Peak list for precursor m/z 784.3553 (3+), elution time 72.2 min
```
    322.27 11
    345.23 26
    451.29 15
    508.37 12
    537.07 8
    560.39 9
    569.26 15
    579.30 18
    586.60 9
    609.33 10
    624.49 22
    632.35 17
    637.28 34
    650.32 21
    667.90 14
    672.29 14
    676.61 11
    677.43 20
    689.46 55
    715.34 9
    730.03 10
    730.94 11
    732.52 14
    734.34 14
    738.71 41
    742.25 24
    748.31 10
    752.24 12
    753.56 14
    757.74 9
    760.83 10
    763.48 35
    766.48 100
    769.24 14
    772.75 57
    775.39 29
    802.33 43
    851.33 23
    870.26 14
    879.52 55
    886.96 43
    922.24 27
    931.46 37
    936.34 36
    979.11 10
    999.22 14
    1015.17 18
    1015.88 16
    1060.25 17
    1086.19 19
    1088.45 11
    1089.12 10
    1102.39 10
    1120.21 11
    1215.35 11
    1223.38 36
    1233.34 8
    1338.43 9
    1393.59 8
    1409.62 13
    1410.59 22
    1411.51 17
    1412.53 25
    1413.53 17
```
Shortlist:
1) [+229.1629]-EM[+15.9949]VEGMGGTQSEQYQEFR: tentative, 55%
2) [+229.1629]-EMVEGM[+15.9949]GGTQSEQYQEFR: tentative, 40%
Species: Homo sapiens; Measured neutral mass: 2350.044 Da
Annotated peaks, assuming the first: 322.27 (y2), 451.29 (y3), 560.39 (b9-H2O 2+), 569.26 (b9 2+), 579.30 (y4), 667.90 (b11-H2O 2+), 676.61 (b11 2+), 715.34 (y12 2+), 734.34 (b4), 742.25 (y5), 870.26 (y6), 886.96 (b14 2+), 922.24 (b6), 999.22 (y7), 1086.19 (y8), 1089.12 (b17 2+)

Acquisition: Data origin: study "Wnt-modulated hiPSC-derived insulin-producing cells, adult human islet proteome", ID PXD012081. Derived from Homo sapiens. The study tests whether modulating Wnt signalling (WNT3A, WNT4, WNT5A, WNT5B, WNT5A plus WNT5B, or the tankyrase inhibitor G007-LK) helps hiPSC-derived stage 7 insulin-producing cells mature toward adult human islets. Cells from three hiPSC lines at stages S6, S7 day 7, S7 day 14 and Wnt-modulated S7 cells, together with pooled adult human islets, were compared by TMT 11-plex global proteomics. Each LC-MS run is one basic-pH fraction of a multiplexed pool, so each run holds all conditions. Recorded for this sample: run type: fraction series; material: hiPSC-derived pancreatic endocrine cells and adult pancreatic islets (mixed in TMT pool); extract: basic pH reversed-phase peptide fraction. The sample was digested using trypsin. Acquired on Orbitrap Fusion with CID. Fragment m/z values are accurate only to about 0.5.